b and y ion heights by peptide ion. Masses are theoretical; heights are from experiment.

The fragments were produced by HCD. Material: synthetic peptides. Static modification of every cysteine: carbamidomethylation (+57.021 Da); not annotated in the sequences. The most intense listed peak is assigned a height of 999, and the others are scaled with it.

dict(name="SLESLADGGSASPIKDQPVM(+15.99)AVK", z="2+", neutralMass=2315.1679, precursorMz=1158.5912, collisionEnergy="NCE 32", peak_list={
    147.1128: (309, "y1"),
    201.1234: (999, "b2"),
    246.1812: (291, "y2"),
    317.2183: (490, "y3"),
    330.1660: (672, "b3"),
    417.1980: (708, "b4"),
    464.2537: (636, "y4"),
    530.2820: (182, "b5"),
    563.3221: (109, "y5"),
    601.3192: (254, "b6"),
    660.3749: (745, "y6"),
    716.3461: (291, "b7"),
    772.4111: (272, "y15++"),
    773.3676: (236, "b8"),
    788.4335: (327, "y7"),
    800.9218: (872, "y16++"),
    828.9074: (109, "b17++"),
    830.3890: (182, "b9"),
    858.4352: (272, "y17++"),
    893.9538: (182, "y18++"),
    903.4604: (363, "y8"),
    917.4211: (164, "b10"),
    950.4958: (236, "y19++"),
    994.0119: (327, "y20++"),
    1031.5554: (472, "y9"),
    1058.5332: (254, "y21++"),
    1075.4902: (164, "b12"),
    1241.6923: (890, "y11"),
    1328.7242: (454, "y12"),
    1399.7614: (381, "y13"),
    1486.7933: (109, "y14"),
    1528.7489: (436, "b16"),
    1543.8148: (145, "y15"),
    1600.8363: (472, "y16"),
    1656.8075: (381, "b17"),
    1715.8633: (254, "y17"),
    1786.9004: (236, "y18")
})

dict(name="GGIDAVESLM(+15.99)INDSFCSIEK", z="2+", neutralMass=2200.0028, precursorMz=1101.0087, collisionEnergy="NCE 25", peak_list={
    147.1128: (90, "y1"),
    276.1554: (210, "y2"),
    343.1612: (100, "b4"),
    389.2395: (80, "y3"),
    414.1983: (400, "b5"),
    476.2715: (80, "y4"),
    513.2667: (420, "b6"),
    636.3021: (230, "y5"),
    642.3093: (310, "b7"),
    729.3414: (220, "b8"),
    780.3577: (110, "y13++"),
    783.3705: (210, "y6"),
    842.4254: (210, "b9"),
    870.4026: (330, "y7"),
    894.4131: (120, "y15++"),
    929.9317: (130, "y16++"),
    985.4295: (110, "y8"),
    989.4608: (240, "b10"),
    1072.4979: (200, "y19++"),
    1099.4724: (999, "y9"),
    1102.5449: (190, "b11"),
    1212.5565: (639, "y10"),
    1216.5878: (70, "b12"),
    1359.5919: (869, "y11"),
    1472.6760: (430, "y12"),
    1559.7080: (769, "y13"),
    1688.7506: (889, "y14"),
    1787.8190: (100, "y15")
})

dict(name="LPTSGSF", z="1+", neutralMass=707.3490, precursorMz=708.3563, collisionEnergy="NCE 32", peak_list={
    166.0863: (70, "y1"),
    211.1441: (340, "b2"),
    253.1183: (160, "y2"),
    312.1918: (320, "b3"),
    397.1718: (140, "y4"),
    399.2238: (180, "b4"),
    456.2453: (160, "b5"),
    498.2195: (110, "y5"),
    543.2773: (130, "b6"),
    595.2722: (999, "y6")
})

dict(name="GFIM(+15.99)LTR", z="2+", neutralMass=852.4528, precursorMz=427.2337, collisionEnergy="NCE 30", peak_list={
    175.1190: (130, "y1"),
    205.0972: (310, "b2"),
    268.6467: (30, "y4++"),
    276.1666: (190, "y2"),
    318.1812: (110, "b3"),
    325.1887: (370, "y5++"),
    389.2507: (519, "y3"),
    398.7229: (30, "y6++"),
    465.2166: (30, "b4"),
    536.2861: (999, "y4"),
    649.3702: (639, "y5")
})

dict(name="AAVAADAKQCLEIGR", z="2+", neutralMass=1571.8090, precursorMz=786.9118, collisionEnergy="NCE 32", peak_list={
    143.0815: (238, "b2"),
    175.1190: (170, "y1"),
    232.1404: (227, "y2"),
    242.1499: (942, "b3"),
    313.1870: (477, "b4"),
    345.2245: (352, "y3"),
    384.2242: (125, "b5"),
    474.2671: (352, "y4"),
    499.2511: (227, "b6"),
    502.2713: (148, "y8++"),
    537.7899: (250, "y9++"),
    570.2882: (114, "b7"),
    587.3511: (193, "y5"),
    595.3033: (216, "y10++"),
    630.8219: (295, "y11++"),
    666.3405: (624, "y12++"),
    715.8746: (488, "y13++"),
    747.3818: (568, "y6"),
    751.3932: (238, "y14++"),
    826.4418: (79, "b9"),
    875.4404: (999, "y7"),
    986.4724: (79, "b10"),
    1003.5353: (693, "y8"),
    1074.5724: (851, "y9"),
    1099.5564: (34, "b11"),
    1189.5994: (840, "y10"),
    1228.5990: (45, "b12"),
    1260.6365: (885, "y11"),
    1331.6736: (760, "y12"),
    1341.6831: (23, "b13"),
    1430.7421: (79, "y13")
})

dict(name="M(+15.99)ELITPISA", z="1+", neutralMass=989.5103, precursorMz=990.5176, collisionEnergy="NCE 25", peak_list={
    177.0870: (10, "y2"),
    277.0853: (290, "b2"),
    290.1711: (20, "y3"),
    387.2238: (879, "y4"),
    390.1693: (729, "b3"),
    488.2715: (709, "y5"),
    503.2534: (500, "b4"),
    601.3555: (80, "y6"),
    604.3011: (999, "b5"),
    701.3538: (70, "b6"),
    714.4396: (50, "y7"),
    814.4379: (210, "b7"),
    901.4699: (120, "b8")
})

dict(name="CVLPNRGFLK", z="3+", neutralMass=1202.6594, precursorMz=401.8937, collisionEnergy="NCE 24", peak_list={
    147.1128: (190, "y1"),
    260.1064: (220, "b2"),
    260.1969: (40, "y2"),
    367.7190: (10, "y6++"),
    373.1904: (40, "b3"),
    416.2454: (839, "y7++"),
    464.2867: (50, "y4"),
    472.7422: (30, "b8++"),
    472.7874: (999, "y8++"),
    522.3217: (150, "y9++"),
    529.2842: (170, "b9++"),
    620.3879: (10, "y5"),
    734.4308: (20, "y6"),
    831.4835: (90, "y7"),
    944.4771: (10, "b8")
})

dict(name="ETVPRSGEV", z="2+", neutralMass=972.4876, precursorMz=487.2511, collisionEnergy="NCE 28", peak_list={
    118.0863: (110, "y1"),
    231.0975: (80, "b2"),
    322.6718: (210, "y6++"),
    372.2060: (30, "y7++"),
    547.2834: (60, "y5"),
    644.3362: (999, "y6"),
    743.4046: (160, "y7"),
    844.4523: (20, "y8"),
    856.4159: (40, "b8")
})

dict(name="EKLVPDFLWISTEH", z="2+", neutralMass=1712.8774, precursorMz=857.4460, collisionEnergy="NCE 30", peak_list={
    258.1448: (450, "b2"),
    371.2289: (769, "b3"),
    386.1670: (30, "y3"),
    470.2973: (559, "b4"),
    586.2831: (160, "y5"),
    622.8010: (40, "y10++"),
    672.3351: (30, "y11++"),
    682.3770: (20, "b6"),
    885.4465: (50, "y7"),
    1032.5149: (80, "y8"),
    1147.5419: (50, "y9"),
    1244.5946: (999, "y10"),
    1343.6631: (110, "y11"),
    1456.7471: (60, "y12")
})

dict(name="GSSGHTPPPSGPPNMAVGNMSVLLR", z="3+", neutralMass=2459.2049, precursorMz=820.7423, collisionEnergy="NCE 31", peak_list={
    175.1190: (120, "y1"),
    288.2030: (50, "y2"),
    361.1668: (40, "b8++"),
    401.2871: (80, "y3"),
    409.6932: (20, "b9++"),
    426.1732: (60, "b5"),
    481.7200: (60, "b11++"),
    500.3555: (50, "y4"),
    527.2208: (330, "b6"),
    530.2463: (90, "b12++"),
    578.7727: (30, "b13++"),
    587.3875: (170, "y5"),
    624.2736: (50, "b7"),
    635.7942: (90, "b14++"),
    701.3145: (90, "b15++"),
    718.4280: (90, "y6"),
    721.3264: (50, "b8"),
    736.8330: (60, "b16++"),
    749.8971: (310, "y14++"),
    786.3672: (10, "b17++"),
    818.3792: (20, "b9"),
    832.4709: (150, "y7"),
    870.4502: (20, "y17++"),
    889.4924: (999, "y8"),
    905.4112: (70, "b10"),
    918.9766: (70, "y18++"),
    962.4326: (260, "b11"),
    967.5030: (70, "y19++"),
    988.5608: (599, "y9"),
    1059.5979: (450, "y10"),
    1190.6384: (120, "y11"),
    1270.5811: (20, "b14"),
    1304.6814: (80, "y12"),
    1401.7341: (290, "y13"),
    1498.7869: (10, "y14")
})

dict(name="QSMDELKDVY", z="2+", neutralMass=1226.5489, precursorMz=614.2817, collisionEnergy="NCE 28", peak_list={
    182.0812: (999, "y1"),
    216.0979: (210, "b2"),
    281.1496: (160, "y2"),
    347.1384: (50, "b3"),
    396.1765: (20, "y3"),
    462.1653: (30, "b4"),
    474.2106: (150, "b8++"),
    506.7364: (20, "y8++"),
    523.7448: (90, "b9++"),
    524.2715: (310, "y4"),
    591.2079: (40, "b5"),
    637.3555: (210, "y5"),
    704.2920: (50, "b6"),
    766.3981: (110, "y6"),
    832.3869: (50, "b7"),
    881.4251: (190, "y7"),
    947.4139: (100, "b8"),
    1012.4656: (150, "y8"),
    1046.4823: (90, "b9"),
    1099.4976: (80, "y9")
})